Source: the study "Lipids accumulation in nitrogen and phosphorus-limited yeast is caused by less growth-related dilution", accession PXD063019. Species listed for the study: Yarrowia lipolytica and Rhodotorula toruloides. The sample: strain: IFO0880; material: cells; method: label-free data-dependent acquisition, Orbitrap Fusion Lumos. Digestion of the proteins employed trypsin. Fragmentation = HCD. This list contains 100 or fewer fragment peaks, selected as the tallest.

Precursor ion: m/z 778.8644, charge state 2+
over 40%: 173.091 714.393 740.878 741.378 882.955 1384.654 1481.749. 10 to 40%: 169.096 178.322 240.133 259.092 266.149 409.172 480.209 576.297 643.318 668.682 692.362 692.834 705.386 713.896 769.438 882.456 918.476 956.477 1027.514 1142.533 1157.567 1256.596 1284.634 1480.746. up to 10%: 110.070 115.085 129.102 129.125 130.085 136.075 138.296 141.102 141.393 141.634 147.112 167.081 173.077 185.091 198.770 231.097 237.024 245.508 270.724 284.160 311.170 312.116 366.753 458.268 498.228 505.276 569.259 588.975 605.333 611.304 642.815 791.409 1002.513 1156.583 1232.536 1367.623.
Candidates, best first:
- KSEIFSTYADNQPG (99%)
Monoisotopic mass: 1555.7155 Da
Precursor error: -0.8 ppm
Share of listed intensity explained: 21%
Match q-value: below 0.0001
Precursor neutral mass: 1555.714 Da
Order not fixed by the main ion series: K1-I4, T7-Y8, P13-G14
Fragment annotation: 136.075: Imm-Y, 173.091: y2, 458.268: b4, 605.333: b5, 692.362: b6, 692.834: b12 2+, 956.477: b8, 1027.514: b9, 1142.533: b10, 1256.596: b11, 1367.623: b12-NH3, 1384.654: b12